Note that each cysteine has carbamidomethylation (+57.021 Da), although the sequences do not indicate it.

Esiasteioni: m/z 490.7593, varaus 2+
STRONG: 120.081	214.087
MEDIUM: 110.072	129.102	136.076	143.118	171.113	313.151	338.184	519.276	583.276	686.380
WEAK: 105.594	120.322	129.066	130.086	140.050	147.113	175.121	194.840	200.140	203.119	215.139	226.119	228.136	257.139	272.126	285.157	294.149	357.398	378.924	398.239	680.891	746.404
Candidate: GLNITSTM(ox)K
Assignment confidence: confident, 99%
Elemental formula: C40H73N11O15S; Calculated monoisotopic mass: 979.5008 Da; Backbone bonds with an ion: 5 of 8; Source protein: Peptidase, M24 (TPE_1651, S6A0D7); Precursor neutral mass: 979.504 Da
Peak assignments: 143.118 -> a2 | 519.276 -> y5-CH4SO | 171.113 -> b2 | 129.102 -> y1-H2O | 583.276 -> y5 | 294.149 -> y2 | 398.239 -> b4 | 746.404 -> y7-CH4SO | 285.157 -> b3 | 147.113 -> y1 | 130.086 -> y1-NH3

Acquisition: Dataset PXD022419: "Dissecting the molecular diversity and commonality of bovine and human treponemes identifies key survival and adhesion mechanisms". The sample: organism: Treponema pedis; material: cell pellet. Proteins were digested with trypsin. Spectra were acquired on Q Exactive.